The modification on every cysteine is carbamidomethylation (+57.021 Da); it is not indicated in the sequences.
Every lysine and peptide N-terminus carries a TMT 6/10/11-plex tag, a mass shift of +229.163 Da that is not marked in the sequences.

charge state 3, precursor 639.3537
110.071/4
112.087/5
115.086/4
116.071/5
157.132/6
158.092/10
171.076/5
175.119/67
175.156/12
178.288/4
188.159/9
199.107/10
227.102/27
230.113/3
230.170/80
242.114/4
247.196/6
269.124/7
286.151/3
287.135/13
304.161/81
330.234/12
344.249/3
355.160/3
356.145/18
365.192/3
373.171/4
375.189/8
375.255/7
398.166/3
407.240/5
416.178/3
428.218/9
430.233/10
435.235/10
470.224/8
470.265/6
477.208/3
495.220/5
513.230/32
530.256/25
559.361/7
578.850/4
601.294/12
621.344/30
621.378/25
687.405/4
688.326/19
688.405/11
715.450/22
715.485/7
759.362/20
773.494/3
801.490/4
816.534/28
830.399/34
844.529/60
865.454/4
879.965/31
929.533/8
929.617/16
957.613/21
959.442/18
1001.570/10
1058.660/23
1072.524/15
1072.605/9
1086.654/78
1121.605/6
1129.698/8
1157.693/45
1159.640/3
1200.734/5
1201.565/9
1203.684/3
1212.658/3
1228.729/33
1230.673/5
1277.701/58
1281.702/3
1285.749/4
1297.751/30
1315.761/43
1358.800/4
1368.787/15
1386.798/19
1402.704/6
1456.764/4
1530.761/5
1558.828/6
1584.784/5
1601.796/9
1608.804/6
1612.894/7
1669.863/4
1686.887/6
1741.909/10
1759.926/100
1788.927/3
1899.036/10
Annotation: 112.09 immonium R-NH3, 158.09 y1-NH3+, 175.12 y1+, 199.11 int. PE-CO, 227.10 int. PE, 230.11 int. AAS, 230.17 tag ion, 286.15 y2-H2O+, 287.14 y2-NH3+, 304.16 y2+, 330.23 a1+, 356.15 int. PEE, 416.18 y3-NH3+, 513.23 y4-NH3+, 530.26 y4+, 601.29 y5+, 688.33 y6+, 715.49 b2+, 759.36 y7+, 816.53 a3+, 830.40 y8+, 844.53 b3+, 929.62 a4+, 957.61 b4+, 959.44 y9+, 1058.66 a5+, 1072.52 y10+, 1086.65 b5+, 1129.70 a6+, 1157.69 b6+, 1200.73 a7+, 1201.57 y11+, 1228.73 b7+, 1297.75 b8-H2O+, 1315.76 b8+, 1358.80 a9+, 1368.79 b9-H2O+, 1386.80 b9+, 1558.83 y12+, 1612.89 b11+
Call: QKELEAASAPEER (prob. 99%)
Modifications: only the fixed ones
Monoisotopic mass: 1915.0417 Da
Bonds covered: 11 of 12
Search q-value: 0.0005

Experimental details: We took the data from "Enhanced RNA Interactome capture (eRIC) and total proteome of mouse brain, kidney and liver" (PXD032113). Source organism: Mus musculus. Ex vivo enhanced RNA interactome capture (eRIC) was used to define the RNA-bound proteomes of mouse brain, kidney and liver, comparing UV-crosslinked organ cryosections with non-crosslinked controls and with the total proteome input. Experimental condition: strain: C57BL/6J; genotype: wild type. Proteolysis was carried out with trypsin. Spectra from Orbitrap Fusion Lumos.